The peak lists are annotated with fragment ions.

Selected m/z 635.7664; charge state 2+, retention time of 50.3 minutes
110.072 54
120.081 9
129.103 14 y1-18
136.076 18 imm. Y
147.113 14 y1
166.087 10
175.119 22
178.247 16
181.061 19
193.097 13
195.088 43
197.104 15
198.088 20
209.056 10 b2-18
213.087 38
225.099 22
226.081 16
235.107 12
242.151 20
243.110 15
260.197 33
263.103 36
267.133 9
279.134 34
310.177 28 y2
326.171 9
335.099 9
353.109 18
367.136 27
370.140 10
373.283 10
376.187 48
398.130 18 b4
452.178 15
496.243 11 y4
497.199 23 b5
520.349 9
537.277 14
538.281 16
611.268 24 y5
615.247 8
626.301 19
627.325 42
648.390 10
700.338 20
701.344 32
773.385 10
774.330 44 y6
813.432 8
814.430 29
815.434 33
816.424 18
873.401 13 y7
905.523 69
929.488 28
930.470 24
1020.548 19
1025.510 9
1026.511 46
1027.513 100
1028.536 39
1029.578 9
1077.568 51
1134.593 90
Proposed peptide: [Gln->pyro-Glu]-QDGNVYDADYK
Probability: 90%
Calculated monoisotopic mass: 1269.5150 Da
Error: +2.6 ppm
Share of listed intensity explained: 14%
Cleavages seen: 6 of 10
Order not shown by the fragments: Q1-N4, A8-D9

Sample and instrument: Sample origin: Moorella thermoacetica ATCC 39073. Sample details: strain: ATCC 39073. Proteins were cut into peptides with trypsin. Instrument = Orbitrap Fusion Lumos; fragmentation = HCD.